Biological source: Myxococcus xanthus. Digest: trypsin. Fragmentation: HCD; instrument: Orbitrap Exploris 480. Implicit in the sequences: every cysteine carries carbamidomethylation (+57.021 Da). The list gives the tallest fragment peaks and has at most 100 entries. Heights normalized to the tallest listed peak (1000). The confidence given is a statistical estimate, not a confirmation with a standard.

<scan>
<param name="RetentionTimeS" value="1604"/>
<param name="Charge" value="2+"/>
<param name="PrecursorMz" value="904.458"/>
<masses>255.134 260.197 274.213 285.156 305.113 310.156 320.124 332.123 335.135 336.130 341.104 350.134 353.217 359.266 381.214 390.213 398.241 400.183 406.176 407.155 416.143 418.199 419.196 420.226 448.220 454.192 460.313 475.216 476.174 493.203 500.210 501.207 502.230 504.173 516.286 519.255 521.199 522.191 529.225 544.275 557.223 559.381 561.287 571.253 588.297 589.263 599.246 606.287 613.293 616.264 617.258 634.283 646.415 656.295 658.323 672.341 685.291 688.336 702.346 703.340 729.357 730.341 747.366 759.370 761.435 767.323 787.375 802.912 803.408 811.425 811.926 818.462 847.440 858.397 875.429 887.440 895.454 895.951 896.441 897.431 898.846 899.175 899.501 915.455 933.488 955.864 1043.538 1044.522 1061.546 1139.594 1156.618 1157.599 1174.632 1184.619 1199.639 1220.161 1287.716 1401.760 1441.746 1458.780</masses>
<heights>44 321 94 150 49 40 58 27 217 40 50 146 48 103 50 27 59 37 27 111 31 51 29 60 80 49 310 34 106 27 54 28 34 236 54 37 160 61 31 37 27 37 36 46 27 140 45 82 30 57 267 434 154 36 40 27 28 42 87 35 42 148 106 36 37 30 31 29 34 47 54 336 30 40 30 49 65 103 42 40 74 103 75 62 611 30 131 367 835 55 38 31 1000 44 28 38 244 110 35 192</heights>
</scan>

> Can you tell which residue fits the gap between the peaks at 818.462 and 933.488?
The observed gap, 115.026, agrees with the residue mass of aspartate (D), 115.027.

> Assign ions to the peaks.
{"y2": 260.197, "y3": 359.266, "y4": 460.313, "y5": 559.381, "y6": 646.415, "y7": 761.435, "y8": 818.462, "y9": 933.488, "y10": 1061.546, "y11": 1174.632, "y12": 1287.716, "y13": 1401.760, "y14": 1458.780, "y15^2+": 811.425, "b3": 350.134, "b4": 407.155, "b5": 521.199, "b6": 634.283, "b7": 747.366, "b8": 875.429, "y10-H2O": 1043.538, "y10-NH3": 1044.522, "y11-H2O": 1156.618, "y11-NH3": 1157.599, "y14-NH3": 1441.746, "y15-NH3^2+": 802.912, "b3-H2O": 332.123, "b5-NH3": 504.173, "b6-NH3": 617.258, "b7-H2O": 729.357, "b7-NH3": 730.341, "b8-NH3": 858.397, "a5": 493.203, "a6": 606.287, "prec-H2O^2+": 895.454, "prec-NH3^2+": 895.951, "internal GNL": 285.156, "internal YGN": 335.135, "internal GNLL": 398.241, "internal QDGD": 416.143, "internal YGNL": 448.220, "y15-NH3^2+ iso1": 803.408, "y15^2+ iso1": 811.926}

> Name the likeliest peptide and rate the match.
DAYGNLLQDGDSVTVIK
Reliability: 0.99